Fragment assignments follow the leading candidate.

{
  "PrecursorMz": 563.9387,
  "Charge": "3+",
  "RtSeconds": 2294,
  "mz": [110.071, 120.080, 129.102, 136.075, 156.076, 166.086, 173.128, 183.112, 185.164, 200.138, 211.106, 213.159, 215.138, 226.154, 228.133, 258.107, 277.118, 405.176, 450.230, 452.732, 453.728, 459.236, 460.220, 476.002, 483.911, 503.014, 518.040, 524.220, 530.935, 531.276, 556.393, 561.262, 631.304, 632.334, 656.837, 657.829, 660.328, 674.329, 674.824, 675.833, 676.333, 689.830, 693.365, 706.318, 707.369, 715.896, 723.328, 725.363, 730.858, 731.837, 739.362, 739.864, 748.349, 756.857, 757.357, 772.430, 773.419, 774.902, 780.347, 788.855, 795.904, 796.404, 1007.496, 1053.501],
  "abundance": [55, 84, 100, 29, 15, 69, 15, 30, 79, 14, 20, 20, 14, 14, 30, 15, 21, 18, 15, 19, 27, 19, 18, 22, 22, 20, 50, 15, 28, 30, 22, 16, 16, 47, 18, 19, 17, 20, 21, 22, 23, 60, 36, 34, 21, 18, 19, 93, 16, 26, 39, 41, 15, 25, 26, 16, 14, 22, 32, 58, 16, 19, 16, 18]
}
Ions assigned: 166.086 y1 +F | 1053.501 y9 | 631.304 y11^2+ +HA | 674.824 y12^2+ +S | 731.837 y14^2+ +GG | 788.855 y15^2+ +N | 228.133 b2 +IN | 277.118 y2-H2O | 405.176 y3-H2O | 723.328 y14-NH3^2+ | 756.857 y15-CH4SO^2+ | 780.347 y15-NH3^2+ | 211.106 b2-NH3 | 460.220 b10-NH3^2+ | 689.830 b14-NH3^2+ | 200.138 a2 | 110.071 imm(H) | 120.080 imm(F) | 757.357 y15-CH4SO^2+ isotope
Candidate: INGGSHAGNKLAM[+15.9949]QEF [0.90]
PTMs: oxidation on M13 | Precursor mass error: +0.1 ppm | Share of listed intensity explained: 34% | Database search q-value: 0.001

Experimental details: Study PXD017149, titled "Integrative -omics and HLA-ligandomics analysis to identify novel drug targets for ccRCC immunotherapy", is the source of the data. Biological source: Homo sapiens. Sample details: material: tumor tissue; clinical group: clear cell renal cell carcinoma; extract: HLA class II peptides (Tü39 and L243 immunoprecipitation). These are peptides measured without any protease digest. MS instrument: LTQ Orbitrap | fragmentation: HCD.